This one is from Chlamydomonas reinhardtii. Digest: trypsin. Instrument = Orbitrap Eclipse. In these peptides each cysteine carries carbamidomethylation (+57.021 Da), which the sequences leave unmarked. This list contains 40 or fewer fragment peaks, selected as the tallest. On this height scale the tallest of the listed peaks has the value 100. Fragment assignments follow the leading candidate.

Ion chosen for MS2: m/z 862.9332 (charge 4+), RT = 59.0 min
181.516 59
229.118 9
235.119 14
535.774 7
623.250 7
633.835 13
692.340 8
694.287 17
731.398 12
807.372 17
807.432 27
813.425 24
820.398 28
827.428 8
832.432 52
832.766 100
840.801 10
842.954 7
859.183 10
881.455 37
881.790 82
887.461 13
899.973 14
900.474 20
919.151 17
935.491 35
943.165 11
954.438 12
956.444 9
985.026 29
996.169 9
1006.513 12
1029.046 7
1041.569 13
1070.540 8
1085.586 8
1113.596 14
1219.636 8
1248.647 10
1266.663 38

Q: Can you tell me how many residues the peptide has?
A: 33 amino acid residues.

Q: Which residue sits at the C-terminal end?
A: Arginine, R.

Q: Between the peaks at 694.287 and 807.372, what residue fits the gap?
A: Spacing 113.085 -> leucine or isoleucine (L/I), residue mass 113.084.

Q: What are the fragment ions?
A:
229.12 → b2
235.12 → internal-PH
535.77 → y10++
623.25 → b5
633.84 → y12++
692.34 → y6
694.29 → b6
807.37 → b7
807.43 → y15++
813.43 → y24+++
820.40 → y8
832.43 → y25+++
832.77 → y25+++ iso1
842.95 → y16++
881.46 → y26+++
881.79 → y26+++ iso1
899.97 → y17++
900.47 → y17++ iso1
919.15 → y27+++
935.49 → y18++
954.44 → b8
985.03 → y19++
996.17 → y29+++
1041.57 → y20++
1070.54 → y10
1113.60 → y22++
1219.64 → y24++
1248.65 → y12-H2O
1266.66 → y12

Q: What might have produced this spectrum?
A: LDFSCALFGPDGSLVANAPHLPVHLGAMSEAVR
How sure: near certain, 99%

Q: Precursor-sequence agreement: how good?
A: The m/z should be 862.9340 in theory, so the error is -0.9 ppm.

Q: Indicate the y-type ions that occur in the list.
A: y6, y8, y10, y12, y15, y16, y17, y18, y19, y20, y22, y24, y25, y26, y27 and y29.